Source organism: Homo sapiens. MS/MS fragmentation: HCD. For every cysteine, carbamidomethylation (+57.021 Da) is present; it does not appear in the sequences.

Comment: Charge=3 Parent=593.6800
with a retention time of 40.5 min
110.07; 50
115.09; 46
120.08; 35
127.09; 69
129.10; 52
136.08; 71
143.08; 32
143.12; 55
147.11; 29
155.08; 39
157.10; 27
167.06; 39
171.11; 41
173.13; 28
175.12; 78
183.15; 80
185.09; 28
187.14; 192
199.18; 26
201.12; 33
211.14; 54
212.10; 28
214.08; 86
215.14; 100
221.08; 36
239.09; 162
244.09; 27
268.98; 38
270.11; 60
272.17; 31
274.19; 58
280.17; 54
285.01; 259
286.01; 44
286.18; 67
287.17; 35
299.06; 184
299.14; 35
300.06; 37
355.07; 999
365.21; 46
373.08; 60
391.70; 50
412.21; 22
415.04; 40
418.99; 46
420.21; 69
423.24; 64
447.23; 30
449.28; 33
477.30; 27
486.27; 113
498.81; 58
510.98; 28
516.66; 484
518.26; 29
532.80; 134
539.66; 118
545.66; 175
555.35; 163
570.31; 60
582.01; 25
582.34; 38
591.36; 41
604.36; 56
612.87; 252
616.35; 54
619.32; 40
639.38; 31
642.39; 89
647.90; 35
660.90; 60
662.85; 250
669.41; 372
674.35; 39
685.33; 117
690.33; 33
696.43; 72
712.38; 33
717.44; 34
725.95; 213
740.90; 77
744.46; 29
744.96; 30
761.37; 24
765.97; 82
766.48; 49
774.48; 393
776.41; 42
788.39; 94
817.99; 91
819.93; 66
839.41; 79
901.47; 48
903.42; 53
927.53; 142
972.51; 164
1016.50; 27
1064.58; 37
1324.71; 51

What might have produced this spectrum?
GSSPLLDIVGGRKARPR [0.90]

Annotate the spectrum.
175.12 y1, 272.17 y2, 449.28 y8^2, 498.81 y9^2, 555.35 y10^2, 612.87 y11^2, 669.41 y12^2, 725.95 y13^2, 774.48 y14^2, 516.66 y14^3, 817.99 y15^2, 545.66 y15^3, 766.48 y6-17, 604.36 y11-17^2, 660.90 y12-17^2, 717.44 y13-17^2, 765.97 y14-17^2, 214.08 b3-18